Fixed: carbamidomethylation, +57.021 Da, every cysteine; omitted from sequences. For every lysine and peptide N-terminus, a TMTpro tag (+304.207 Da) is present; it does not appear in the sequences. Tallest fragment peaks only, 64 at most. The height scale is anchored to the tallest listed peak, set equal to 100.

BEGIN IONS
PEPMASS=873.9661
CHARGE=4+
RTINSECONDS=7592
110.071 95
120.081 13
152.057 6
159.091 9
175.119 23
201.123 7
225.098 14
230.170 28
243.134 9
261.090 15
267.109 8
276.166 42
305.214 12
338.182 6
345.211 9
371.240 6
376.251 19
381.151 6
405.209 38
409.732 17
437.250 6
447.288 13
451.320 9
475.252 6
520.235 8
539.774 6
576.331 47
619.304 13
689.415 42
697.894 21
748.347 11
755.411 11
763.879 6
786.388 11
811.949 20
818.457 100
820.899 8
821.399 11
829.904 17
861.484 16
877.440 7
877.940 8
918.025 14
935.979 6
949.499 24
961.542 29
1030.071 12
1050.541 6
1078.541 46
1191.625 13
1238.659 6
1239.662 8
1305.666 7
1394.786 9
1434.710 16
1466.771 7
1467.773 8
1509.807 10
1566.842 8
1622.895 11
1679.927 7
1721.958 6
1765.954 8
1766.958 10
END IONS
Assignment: AAELEMELNEHSLVIDTLKEVDETR
Assignment confidence: confident, 99%
PTMs: only the fixed ones; Elemental formula: C138[13C]14H252N34[15N]4O52S; Theoretical neutral mass: 3491.8315 Da; Precursor error: +1.1 ppm; Matched intensity: 83%; Protein's organism: Homo sapiens; Observed mass: 3491.835 Da; Residues the ladder does not order: T17-K19
Peak labels: 110.071 Imm-H; 175.119 y1; 201.123 internal-SL; 225.098 internal-HS; 243.134 internal-EL; 261.090 internal-EM; 267.109 internal-EH; 276.166 y2; 305.214 whole tag; 338.182 internal-HSL; 376.251 b1; 381.151 internal-NEH; 405.209 y3; 437.250 internal-HSLV; 447.288 b2; 520.235 y4; 576.331 b3; 619.304 y5; 689.415 b4; 697.894 y9^2+; 748.347 y6; 755.411 y10^2+; 786.388 b11^2+; 811.949 y11^2+; 818.457 b5; 820.899 b12-H2O^2+; 821.399 b12-H2O^2+ isotope; 829.904 b12^2+; 861.484 y12^2+; 877.440 b13-H2O^2+; 877.940 b13-NH3^2+; 918.025 y13^2+; 935.979 b14^2+; 949.499 b6; 961.542 y14^2+; 1030.071 y15^2+; 1050.541 a7; 1078.541 b7; 1191.625 b8; 1305.666 b9; 1394.786 y9; 1434.710 b10; 1509.807 y10; 1622.895 y11; 1721.958 y12

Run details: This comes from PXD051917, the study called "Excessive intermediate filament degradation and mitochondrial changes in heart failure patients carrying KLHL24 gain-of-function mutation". The origin of the sample is Homo sapiens. Digestion protease: trypsin. MS2 spectra: HCD, acquired on Orbitrap Exploris 480.